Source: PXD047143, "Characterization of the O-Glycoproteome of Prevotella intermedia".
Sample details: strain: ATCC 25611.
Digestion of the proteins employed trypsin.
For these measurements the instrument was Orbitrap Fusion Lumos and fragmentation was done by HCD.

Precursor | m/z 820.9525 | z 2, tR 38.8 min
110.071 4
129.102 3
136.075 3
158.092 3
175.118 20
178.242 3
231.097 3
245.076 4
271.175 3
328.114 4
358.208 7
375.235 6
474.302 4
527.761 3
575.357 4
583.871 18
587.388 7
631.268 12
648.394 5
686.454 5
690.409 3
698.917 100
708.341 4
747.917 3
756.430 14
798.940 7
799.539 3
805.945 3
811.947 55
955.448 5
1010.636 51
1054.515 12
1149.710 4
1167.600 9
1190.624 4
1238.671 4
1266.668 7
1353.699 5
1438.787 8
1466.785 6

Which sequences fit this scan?
EDTERPNLVLVSLR
Probability: 99%

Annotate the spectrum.
| m/z | ion |
|---|---|
| 698.917 | y12++ |
| 811.947 | precursor-H2O++ |
| 1010.636 | y9+ |
| 175.118 | y1+ |
| 583.871 | y10++ |
| 756.430 | y13++ |
| 631.268 | b5+ |
| 1054.515 | b9+ |
| 1167.600 | b10+ |
| 1438.787 | a13+ |
| 1266.668 | b11+ |
| 358.208 | y3-NH3+ |
| 587.388 | y5+ |
| 1466.785 | b13+ |
| 375.235 | y3+ |
| 955.448 | b8+ |
| 648.394 | y11++ |
| 686.454 | y6+ |
| 1353.699 | b12+ |
| 1149.710 | y10-NH3+ |
| 328.114 | b3-H2O+ |
| 575.357 | y10-NH3++ |
| 245.076 | b2+ |
| 1238.671 | a11+ |
| 474.302 | y4+ |
| 271.175 | y2-NH3+ |
| 747.917 | y13-NH3++ |
| 158.092 | y1-NH3+ |
| 799.539 | y7+ |
| 527.761 | b9++ |
| 231.097 | internal TE |
| 690.409 | y12-NH3++ |